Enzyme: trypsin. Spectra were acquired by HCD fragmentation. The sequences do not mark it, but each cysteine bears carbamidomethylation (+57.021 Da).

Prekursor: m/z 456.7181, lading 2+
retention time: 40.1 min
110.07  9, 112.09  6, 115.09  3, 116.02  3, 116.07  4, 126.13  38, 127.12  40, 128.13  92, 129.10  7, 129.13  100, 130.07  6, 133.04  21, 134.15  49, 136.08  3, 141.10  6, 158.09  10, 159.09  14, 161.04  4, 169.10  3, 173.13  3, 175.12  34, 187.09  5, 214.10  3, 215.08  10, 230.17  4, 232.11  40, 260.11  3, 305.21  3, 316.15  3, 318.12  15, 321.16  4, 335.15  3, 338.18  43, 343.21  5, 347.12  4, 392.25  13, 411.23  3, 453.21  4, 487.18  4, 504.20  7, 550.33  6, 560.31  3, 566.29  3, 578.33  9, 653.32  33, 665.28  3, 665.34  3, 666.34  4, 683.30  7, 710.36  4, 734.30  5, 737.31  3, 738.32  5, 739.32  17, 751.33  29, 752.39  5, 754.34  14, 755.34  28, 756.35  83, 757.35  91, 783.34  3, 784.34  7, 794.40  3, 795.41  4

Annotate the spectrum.
175.12: y1 | 338.18: y2 | 453.21: y3 | 566.29: y4 | 653.32: y5 | 752.39: y6 | 260.11: b2 | 158.09: y1-NH3 | 321.16: y2-NH3 | 133.04: a1 | 232.11: a2 | 316.15: internal SID | 112.09: immonium R-NH3 | 136.08: immonium Y

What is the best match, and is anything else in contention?
CVSIDYR, probability 99%

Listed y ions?
y1, y2, y3, y4, y5 and y6.

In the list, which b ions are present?
b2.

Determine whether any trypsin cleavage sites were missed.
Zero missed sites.